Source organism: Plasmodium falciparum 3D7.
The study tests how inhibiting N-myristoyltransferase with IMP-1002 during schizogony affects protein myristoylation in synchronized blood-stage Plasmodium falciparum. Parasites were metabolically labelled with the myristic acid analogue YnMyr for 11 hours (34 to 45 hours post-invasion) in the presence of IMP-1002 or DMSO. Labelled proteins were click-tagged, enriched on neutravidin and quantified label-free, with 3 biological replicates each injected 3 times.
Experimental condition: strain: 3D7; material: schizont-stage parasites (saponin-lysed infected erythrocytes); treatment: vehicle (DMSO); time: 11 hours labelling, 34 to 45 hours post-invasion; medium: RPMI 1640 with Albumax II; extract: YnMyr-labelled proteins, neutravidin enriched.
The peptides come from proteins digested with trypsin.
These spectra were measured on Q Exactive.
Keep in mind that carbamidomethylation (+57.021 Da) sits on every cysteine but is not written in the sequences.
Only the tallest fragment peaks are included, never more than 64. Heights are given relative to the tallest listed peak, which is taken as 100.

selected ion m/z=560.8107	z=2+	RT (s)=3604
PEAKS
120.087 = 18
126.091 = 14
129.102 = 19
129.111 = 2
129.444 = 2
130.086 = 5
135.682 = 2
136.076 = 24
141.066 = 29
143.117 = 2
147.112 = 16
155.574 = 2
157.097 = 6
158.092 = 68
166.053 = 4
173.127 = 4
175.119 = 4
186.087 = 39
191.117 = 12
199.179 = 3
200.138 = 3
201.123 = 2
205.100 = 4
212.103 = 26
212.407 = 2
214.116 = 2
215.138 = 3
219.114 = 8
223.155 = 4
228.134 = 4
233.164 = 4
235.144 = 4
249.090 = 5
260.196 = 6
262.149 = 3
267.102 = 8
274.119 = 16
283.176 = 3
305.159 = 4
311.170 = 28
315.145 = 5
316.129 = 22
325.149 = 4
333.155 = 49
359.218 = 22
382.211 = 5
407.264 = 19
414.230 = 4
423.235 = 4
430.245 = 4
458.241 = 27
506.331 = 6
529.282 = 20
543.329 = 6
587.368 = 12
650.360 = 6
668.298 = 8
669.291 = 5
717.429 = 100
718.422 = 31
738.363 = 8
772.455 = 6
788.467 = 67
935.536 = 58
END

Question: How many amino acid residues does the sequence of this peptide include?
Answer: A total of 10 residues.

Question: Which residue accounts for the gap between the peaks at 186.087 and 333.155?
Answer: The step is 147.068; phenylalanine (F) has residue mass 147.068 and matches it.

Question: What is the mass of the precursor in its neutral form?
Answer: First m/z − 1.00728, then × 2: 1119.607 Da.

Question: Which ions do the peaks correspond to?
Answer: 147.112 [y1]; 260.196 [y2]; 407.264 [y3]; 506.331 [y4]; 717.429 [y6]; 359.218 [y6^2+]; 788.467 [y7]; 935.536 [y8]; 186.087 [b2]; 333.155 [b3]; 129.102 [y1-H2O]; 130.086 [y1-NH3]; 315.145 [b3-H2O]; 316.129 [b3-NH3]; 158.092 [a2]; 305.159 [a3]; 191.117 [int AF-CO]; 212.103 [int PN]; 214.116 [int NV]; 219.114 [int AF]; 311.170 [int PNV]; 382.211 [int APNV]; 458.241 [int PNVF]

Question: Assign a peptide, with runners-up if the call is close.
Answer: NAFAPNVFLK (near certain, 99%)

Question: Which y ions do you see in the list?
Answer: y1, y2, y3, y4, y6, y7 and y8.